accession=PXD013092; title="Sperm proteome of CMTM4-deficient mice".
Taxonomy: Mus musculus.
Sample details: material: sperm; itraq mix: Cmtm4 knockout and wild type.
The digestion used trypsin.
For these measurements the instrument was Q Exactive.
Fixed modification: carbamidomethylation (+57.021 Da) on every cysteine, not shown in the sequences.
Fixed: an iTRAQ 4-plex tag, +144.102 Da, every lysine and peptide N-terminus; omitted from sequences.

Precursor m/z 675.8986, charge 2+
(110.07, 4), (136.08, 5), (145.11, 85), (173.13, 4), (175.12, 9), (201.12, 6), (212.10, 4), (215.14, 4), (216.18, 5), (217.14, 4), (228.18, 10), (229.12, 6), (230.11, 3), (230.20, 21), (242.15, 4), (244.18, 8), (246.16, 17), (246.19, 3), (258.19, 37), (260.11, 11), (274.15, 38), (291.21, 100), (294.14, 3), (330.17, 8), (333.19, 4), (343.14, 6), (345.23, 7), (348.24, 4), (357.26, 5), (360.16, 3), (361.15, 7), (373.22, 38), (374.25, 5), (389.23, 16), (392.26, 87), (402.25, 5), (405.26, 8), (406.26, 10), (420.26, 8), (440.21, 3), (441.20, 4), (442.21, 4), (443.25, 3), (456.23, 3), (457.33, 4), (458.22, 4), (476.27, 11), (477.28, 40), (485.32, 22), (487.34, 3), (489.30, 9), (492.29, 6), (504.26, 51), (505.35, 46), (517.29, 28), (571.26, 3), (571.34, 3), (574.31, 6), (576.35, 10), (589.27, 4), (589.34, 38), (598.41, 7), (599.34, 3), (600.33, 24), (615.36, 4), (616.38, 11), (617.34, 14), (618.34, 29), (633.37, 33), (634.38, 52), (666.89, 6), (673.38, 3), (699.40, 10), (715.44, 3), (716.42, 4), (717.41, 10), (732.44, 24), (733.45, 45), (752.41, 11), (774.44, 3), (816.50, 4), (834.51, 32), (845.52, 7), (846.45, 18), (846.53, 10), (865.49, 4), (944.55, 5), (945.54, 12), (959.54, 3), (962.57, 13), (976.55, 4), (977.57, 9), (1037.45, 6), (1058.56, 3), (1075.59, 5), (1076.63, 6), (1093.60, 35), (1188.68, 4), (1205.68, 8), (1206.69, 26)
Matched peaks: 145.11 -> intact tag; 173.13 -> int(TV-CO); 201.12 -> int(TV); 212.10 -> int(QT-H2O); 215.14 -> int(IT); 229.12 -> int(VE); 230.11 -> int(QT); 230.20 -> a1; 258.19 -> b1; 260.11 -> int(MQ); 291.21 -> y1; 330.17 -> int(TVE); 343.14 -> int(MQT-H2O); 361.15 -> int(MQT); 374.25 -> y2-H2O; 389.23 -> b2; 392.26 -> y2; 458.22 -> int(QTVE); 487.34 -> y3-H2O; 489.30 -> a3; 505.35 -> y3; 517.29 -> b3; 600.33 -> b4-H2O; 616.38 -> y4-H2O; 618.34 -> b4; 634.38 -> y4; 666.89 -> prec-H2O++; 699.40 -> b5-H2O; 717.41 -> b5; 816.50 -> y6-H2O; 834.51 -> y6; 846.45 -> b6; 944.55 -> y7-H2O; 945.54 -> y7-NH3; 959.54 -> b7; 962.57 -> y7; 1075.59 -> y8-H2O; 1093.60 -> y8
Shortlist: {"IMQTVEITK": 0.99}
Modifications: only the fixed ones
Molecular formula: C54[13C]6H107N13[15N]2O17S
Monoisotopic mass: 1349.7832 Da
Mass error: -0.4 ppm
Bond coverage: 8 of 8
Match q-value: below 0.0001
Measured neutral mass: 1349.783 Da
Order not fixed by the main ion series: none